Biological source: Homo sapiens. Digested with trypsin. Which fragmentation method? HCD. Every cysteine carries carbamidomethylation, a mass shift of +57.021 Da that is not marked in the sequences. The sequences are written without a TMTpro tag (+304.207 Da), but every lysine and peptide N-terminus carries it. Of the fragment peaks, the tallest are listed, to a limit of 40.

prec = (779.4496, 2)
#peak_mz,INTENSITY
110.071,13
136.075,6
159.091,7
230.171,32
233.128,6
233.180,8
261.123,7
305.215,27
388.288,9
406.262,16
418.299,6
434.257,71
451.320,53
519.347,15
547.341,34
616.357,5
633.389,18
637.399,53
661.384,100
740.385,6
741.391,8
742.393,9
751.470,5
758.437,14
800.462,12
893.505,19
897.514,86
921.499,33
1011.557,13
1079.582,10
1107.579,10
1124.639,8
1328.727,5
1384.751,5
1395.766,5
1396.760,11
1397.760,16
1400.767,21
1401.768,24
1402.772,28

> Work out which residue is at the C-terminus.
Residue: lysine (K).

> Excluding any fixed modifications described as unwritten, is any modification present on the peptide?
No modifications to list.

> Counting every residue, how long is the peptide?
It has 7 residues.

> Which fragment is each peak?
y1 +K 451.320 | y2 +W 637.399 | y3 +Y 800.462 | y4 +P 897.514 | y5 +N 1011.557 | y6 +L 1124.639 | b1 +E 434.257 | b2 +L 547.341 | b3 +N 661.384 | b4 +P 758.437 | b5 +Y 921.499 | b6 +W 1107.579 | a1 406.262 | a2 519.347 | a3 633.389 | a5 893.505 | a6 1079.582 | PY-28 internal 233.128 | PY internal 261.123 | Imm-Y 136.075 | Imm-W 159.091 | whole tag 305.215

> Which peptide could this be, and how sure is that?
ELNPYWK
Estimated confidence: near certain, 99%

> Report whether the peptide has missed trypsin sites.
Missed cleavages: none.

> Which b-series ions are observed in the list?
b1, b2, b3, b4, b5 and b6.

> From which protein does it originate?
CWF19-like protein 2 (CWF19L2, Q2TBE0), residues 197 to 203.

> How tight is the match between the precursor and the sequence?
Theoretical m/z 779.4497; mass error -0.1 ppm.